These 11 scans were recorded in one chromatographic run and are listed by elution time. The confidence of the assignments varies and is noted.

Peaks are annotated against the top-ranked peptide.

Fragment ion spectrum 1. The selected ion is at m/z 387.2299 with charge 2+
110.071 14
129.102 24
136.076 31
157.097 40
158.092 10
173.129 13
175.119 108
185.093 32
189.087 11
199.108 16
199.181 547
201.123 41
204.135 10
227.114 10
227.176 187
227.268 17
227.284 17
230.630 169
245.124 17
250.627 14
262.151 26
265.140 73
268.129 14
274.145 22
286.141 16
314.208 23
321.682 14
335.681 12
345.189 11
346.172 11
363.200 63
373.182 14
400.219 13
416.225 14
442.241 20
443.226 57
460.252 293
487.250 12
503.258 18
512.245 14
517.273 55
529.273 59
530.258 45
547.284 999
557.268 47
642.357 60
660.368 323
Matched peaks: 547.284: y5; 199.181: a2; 660.368: y6; 460.252: y4; 227.176: b2; 230.630: y4(2+); 175.119: y1; 265.140: y5-H2O(2+); 363.200: y3; 642.357: y6-H2O; 529.273: y5-H2O; 443.226: y4-NH3; 530.258: y5-NH3; 201.123: internal-LS; 157.097: internal-SP-CO; 185.093: internal-SP; 262.151: y2; 314.208: b3; 274.145: y5(2+); 442.241: y4-H2O; 245.124: y2-NH3; 286.141: internal-SPT; 199.108: internal-PT; 268.129: internal-SPT-H2O; 321.682: y6-H2O(2+); 173.129: internal-LS-CO; 189.087: internal-TS; 345.189: y3-H2O; 346.172: y3-NH3; 158.092: y1-NH3
Possible peptides:
#1 ILSPTSR [near certain, 99%]
Explained intensity: 91%
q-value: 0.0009

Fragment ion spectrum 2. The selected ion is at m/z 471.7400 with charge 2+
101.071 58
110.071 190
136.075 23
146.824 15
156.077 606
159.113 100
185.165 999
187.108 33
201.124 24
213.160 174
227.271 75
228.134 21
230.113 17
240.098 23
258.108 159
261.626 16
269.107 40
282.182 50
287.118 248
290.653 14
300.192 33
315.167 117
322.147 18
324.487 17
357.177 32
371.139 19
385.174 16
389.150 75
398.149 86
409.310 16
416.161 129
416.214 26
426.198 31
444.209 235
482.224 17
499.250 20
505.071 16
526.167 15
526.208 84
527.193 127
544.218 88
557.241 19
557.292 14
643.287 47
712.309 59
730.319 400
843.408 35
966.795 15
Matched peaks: 185.165: a2; 156.077: y1; 730.319: y6; 287.118: y2; 444.209: internal-SVQE; 110.071: imm(H); 213.160: b2; 258.108: internal-QE; 416.161: y3; 527.193: y4-NH3; 315.167: internal-SVQ; 159.113: internal-SV-CO; 544.218: y4; 398.149: y3-H2O; 526.208: y4-H2O; 389.150: internal-QEM; 712.309: y6-H2O; 101.071: imm(Q); 282.182: b3-H2O; 643.287: y5; 269.107: y2-H2O; 843.408: y7; 300.192: b3; 187.108: internal-SV; 357.177: internal-VQE; 201.124: internal-IS; 240.098: internal-QE-H2O; 228.134: internal-VQ; 371.139: internal-QEM-H2O; 322.147: y5(2+); 230.113: internal-QE-CO
Possible peptides:
#1 VISVQEMH [near certain, 99%]
Explained intensity: 92%
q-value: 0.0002

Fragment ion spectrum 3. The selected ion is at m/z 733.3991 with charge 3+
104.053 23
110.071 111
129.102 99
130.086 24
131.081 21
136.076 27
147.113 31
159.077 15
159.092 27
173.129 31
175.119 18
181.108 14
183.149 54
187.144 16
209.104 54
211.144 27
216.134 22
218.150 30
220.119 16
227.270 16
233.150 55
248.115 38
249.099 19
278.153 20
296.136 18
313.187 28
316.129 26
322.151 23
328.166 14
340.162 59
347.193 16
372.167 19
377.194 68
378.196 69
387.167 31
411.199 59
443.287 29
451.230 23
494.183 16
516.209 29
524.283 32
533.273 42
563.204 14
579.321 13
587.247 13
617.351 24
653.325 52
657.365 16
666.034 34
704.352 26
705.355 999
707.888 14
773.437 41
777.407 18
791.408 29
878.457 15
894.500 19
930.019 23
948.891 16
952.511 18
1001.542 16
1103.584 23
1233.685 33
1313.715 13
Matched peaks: 110.071: imm(H); 340.162: b3; 411.199: b4; 233.150: y2; 653.325: b6; 773.437: y14(2+); 666.034: y18(3+); 1233.685: y11; 524.283: b5; 443.287: y4; 313.187: internal-PSK; 617.351: y11(2+); 451.230: internal-HALE; 930.019: y17(2+); 322.151: b3-H2O; 894.500: y16(2+); 952.511: y8; 878.457: b16(2+); 579.321: b11-H2O(2+)
Possible peptides:
#1 TTHALEPSKPLAHDEKPITI [very likely, 90%]
Explained intensity: 24%
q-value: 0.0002

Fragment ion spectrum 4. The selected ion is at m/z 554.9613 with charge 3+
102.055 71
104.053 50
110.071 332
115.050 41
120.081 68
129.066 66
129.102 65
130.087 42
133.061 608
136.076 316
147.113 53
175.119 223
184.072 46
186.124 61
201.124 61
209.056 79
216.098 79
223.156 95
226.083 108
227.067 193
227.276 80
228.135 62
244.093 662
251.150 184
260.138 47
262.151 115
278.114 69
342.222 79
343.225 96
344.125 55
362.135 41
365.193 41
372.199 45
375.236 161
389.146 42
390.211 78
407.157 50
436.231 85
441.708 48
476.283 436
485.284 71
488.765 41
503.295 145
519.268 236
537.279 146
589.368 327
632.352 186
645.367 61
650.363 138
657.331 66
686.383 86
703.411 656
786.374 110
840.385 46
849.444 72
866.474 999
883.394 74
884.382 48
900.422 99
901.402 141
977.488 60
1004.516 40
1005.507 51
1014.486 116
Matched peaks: 110.071: imm(H); 519.268: b5-H2O; 175.119: y1; 632.352: b6-H2O; 251.150: b2; 537.279: b5; 503.295: y4; 650.363: b6; 786.374: y7; 900.422: y8; 223.156: a2; 436.231: b4; 390.211: y3; 883.394: y8-NH3; 102.055: imm(E); 485.284: y4-H2O; 657.331: y6; 441.708: y8-H2O(2+); 260.138: b5-H2O(2+); 372.199: y3-H2O; 365.193: b3
Possible peptides:
#1 HLNATIINEGD[-18.0106]INTR [likely, 75%]
#2 HLNATIINEGDINT[-18.0106]R [long shot, 5%]
#3 HLNATIINE[-18.0106]GDINTR [long shot, 5%]
The fragments leave the site open.

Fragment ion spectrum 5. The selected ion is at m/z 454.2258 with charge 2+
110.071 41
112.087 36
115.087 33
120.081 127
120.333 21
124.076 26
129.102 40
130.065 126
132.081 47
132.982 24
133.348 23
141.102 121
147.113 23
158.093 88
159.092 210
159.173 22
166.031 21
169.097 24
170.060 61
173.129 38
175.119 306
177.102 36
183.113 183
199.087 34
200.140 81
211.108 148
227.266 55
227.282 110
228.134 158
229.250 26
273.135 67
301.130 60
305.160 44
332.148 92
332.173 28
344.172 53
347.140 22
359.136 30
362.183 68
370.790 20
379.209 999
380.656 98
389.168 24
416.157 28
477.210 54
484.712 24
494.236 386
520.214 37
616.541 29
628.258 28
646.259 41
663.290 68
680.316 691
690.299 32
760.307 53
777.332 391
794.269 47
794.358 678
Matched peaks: 379.209: y3; 680.316: y5; 794.358: y6; 777.332: y6-NH3; 494.236: y4; 175.119: y1; 159.092: imm(W); 228.134: b2; 211.108: b2-NH3; 120.081: imm(F); 332.148: y5-NH3(2+); 158.093: y1-NH3; 200.140: a2; 663.290: y5-NH3; 362.183: y3-NH3; 273.135: internal-NW-CO; 301.130: internal-NW; 477.210: y4-NH3; 305.160: y2-NH3; 112.087: imm(R-NH3); 359.136: internal-WDG; 416.157: internal-NWD; 389.168: y6-NH3(2+)
Possible peptides:
#1 INWDGFR [near certain, 99%]
Explained intensity: 75%
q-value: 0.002

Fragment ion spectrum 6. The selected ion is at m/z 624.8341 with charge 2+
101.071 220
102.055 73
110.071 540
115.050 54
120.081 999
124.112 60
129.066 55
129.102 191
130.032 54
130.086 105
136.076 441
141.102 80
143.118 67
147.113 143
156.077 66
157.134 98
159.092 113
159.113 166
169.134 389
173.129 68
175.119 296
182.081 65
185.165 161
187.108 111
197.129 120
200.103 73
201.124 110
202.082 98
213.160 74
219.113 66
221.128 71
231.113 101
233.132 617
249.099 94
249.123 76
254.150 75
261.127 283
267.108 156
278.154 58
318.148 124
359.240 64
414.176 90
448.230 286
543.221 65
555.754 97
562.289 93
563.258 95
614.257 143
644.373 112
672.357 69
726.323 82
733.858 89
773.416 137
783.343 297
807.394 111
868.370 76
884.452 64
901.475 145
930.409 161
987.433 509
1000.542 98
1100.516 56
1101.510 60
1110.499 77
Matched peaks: 120.081: imm(F); 175.119: y1; 101.071: imm(Q); 901.475: y8; 773.416: y7; 644.373: y6; 231.113: b2-H2O; 1000.542: y9; 249.123: b2; 102.055: imm(E); 221.128: a2; 884.452: y8-NH3; 359.240: y3
Possible peptides:
#1 FTVQEGLDAIR [very likely, 95%]
Explained intensity: 25%
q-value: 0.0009

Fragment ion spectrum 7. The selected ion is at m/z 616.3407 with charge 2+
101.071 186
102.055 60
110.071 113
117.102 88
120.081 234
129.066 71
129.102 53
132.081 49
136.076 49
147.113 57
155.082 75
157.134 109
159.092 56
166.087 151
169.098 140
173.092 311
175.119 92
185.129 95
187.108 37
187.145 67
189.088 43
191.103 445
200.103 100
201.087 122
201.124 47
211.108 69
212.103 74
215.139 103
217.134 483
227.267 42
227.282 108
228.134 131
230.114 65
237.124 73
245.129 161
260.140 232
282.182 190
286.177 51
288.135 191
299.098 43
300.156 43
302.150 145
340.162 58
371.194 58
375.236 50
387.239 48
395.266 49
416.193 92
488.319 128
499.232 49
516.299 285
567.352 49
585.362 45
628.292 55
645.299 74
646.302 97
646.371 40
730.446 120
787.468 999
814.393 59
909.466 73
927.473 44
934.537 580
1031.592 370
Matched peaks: 787.468: y7; 934.537: y8; 1031.592: y9; 173.092: a2; 516.299: y9(2+); 120.081: imm(F); 302.150: internal-PFG; 488.319: y4; 201.087: b2; 730.446: y6; 175.119: y1; 102.055: imm(E); 375.236: y3; 300.156: internal-GIE
Possible peptides:
#1 AEPFGIEITVR [near certain, 99%]
Explained intensity: 42%
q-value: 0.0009

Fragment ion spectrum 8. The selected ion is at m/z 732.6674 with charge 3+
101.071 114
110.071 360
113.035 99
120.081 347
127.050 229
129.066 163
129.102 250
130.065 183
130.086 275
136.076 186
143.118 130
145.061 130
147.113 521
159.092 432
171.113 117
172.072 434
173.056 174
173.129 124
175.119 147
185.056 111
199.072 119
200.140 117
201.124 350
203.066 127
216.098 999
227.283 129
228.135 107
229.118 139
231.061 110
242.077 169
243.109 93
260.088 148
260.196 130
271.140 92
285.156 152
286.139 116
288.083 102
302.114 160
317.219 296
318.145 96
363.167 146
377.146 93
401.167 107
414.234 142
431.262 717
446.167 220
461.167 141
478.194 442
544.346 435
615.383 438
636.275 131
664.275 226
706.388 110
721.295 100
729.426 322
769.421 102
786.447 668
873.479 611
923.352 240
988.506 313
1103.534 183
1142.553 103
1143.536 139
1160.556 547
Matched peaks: 216.098: b2; 431.262: y4; 786.447: y8; 873.479: y9; 1160.556: y12; 147.113: y1; 478.194: b4; 615.383: y6; 544.346: y5; 172.072: internal-GN; 159.092: imm(W); 201.124: internal-DL-CO; 120.081: imm(F); 729.426: y7; 988.506: y10; 317.219: y3; 130.086: y1-NH3; 129.102: y1-H2O; 923.352: b8; 127.050: internal-GS-H2O; 664.275: b5; 446.167: internal-DWGS; 1103.534: y11; 173.056: internal-GD; 242.077: internal-GSD-H2O; 302.114: internal-DW; 285.156: internal-ING; 260.088: internal-GSD; 363.167: b3; 414.234: y4-NH3; 461.167: b4-NH3; 229.118: internal-DL; 1143.536: y12-NH3; 636.275: a5; 260.196: y2; 143.118: internal-LG-CO; 145.061: internal-GS; 203.066: internal-SD; 199.072: b2-NH3; 200.140: internal-IN-CO; 171.113: internal-LG; 286.139: internal-DLG; 185.056: internal-SD-H2O; 231.061: internal-DD; 401.167: internal-DLGD; 228.135: internal-IN; 1142.553: y12-H2O; 288.083: internal-GDD; 769.421: y8-NH3; 721.295: b6; 243.109: internal-GNA; 377.146: internal-NFD
Possible peptides:
#1 TNFDWGSDLGDDSGNAINGIK [near certain, 99%]
Explained intensity: 88%
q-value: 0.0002

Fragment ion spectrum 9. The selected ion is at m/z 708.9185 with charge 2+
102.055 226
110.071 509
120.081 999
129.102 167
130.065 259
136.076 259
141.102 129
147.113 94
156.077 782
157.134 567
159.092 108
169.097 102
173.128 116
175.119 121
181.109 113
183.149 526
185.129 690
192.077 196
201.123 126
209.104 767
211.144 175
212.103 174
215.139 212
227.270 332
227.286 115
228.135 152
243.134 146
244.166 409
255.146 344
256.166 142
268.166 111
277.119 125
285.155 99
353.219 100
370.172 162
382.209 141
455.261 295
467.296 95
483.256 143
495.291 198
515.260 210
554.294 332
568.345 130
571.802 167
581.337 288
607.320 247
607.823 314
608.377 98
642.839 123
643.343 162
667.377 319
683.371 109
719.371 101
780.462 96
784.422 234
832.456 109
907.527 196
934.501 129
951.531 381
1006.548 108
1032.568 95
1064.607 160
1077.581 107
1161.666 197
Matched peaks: 156.077: y1; 185.129: b2; 157.134: a2; 110.071: imm(H); 951.531: y9; 255.146: y2; 554.294: y5; 667.377: y6; 581.337: y11(2+); 495.291: internal-PLGNL; 1161.666: y11; 370.172: y3; 1064.607: y10; 483.256: y4; 256.166: b3; 382.209: internal-PLGN; 934.501: y9-NH3; 268.166: internal-PLG; 353.219: b4; 285.155: internal-LGN; 608.377: internal-PLGNLI; 780.462: y7
Possible peptides:
#1 ALAPLGNLIALDVH [near certain, 99%]
Explained intensity: 40%
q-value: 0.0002

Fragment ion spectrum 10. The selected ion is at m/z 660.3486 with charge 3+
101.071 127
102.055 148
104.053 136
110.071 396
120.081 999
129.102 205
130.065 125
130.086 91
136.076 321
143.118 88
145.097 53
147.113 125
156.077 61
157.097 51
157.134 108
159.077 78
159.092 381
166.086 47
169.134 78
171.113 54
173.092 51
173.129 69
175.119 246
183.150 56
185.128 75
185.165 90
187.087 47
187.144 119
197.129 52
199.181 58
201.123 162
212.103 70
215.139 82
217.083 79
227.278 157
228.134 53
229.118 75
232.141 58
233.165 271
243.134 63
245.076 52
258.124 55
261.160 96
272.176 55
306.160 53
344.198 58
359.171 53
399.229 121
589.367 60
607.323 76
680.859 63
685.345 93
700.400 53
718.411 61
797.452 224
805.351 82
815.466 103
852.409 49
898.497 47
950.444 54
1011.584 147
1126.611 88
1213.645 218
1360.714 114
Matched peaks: no ion series assigned
Possible peptides: no confident match

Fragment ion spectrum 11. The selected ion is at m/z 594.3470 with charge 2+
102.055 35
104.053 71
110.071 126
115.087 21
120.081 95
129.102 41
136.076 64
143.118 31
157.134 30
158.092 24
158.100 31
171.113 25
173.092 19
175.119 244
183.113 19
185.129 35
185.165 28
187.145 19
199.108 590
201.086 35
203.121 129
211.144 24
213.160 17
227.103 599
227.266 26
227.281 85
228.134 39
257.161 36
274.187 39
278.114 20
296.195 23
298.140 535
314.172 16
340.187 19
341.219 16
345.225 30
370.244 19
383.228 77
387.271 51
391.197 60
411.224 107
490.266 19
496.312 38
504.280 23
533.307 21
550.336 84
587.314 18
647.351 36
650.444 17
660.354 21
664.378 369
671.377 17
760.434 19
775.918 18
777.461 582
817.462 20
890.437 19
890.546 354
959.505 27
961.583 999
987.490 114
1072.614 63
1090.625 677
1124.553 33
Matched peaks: 961.583: y8; 1090.625: y9; 227.103: b2; 199.108: a2; 777.461: y6; 298.140: b3; 664.378: y5; 890.546: y7; 175.119: y1; 411.224: b4; 550.336: y4; 383.228: a4; 136.076: imm(Y); 1072.614: y9-H2O; 391.197: internal-LNY; 387.271: y3; 274.187: y2; 228.134: internal-LN; 647.351: y5-NH3; 257.161: y2-NH3; 185.129: internal-AL; 102.055: imm(E); 201.086: internal-EA; 157.134: internal-AL-CO; 185.165: internal-LV-CO; 158.092: y1-NH3; 504.280: internal-LLNY; 533.307: y4-NH3; 278.114: internal-NY; 490.266: internal-NYLV; 173.092: internal-EA-CO; 370.244: y3-NH3; 760.434: y6-NH3; 213.160: internal-LV; 314.172: internal-EAL; 341.219: internal-LLN
Possible peptides:
#1 PEALLNYLVR [very likely, 90%]
Explained intensity: 84%
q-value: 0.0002

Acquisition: Digestion protease: trypsin. Acquired with HCD fragmentation.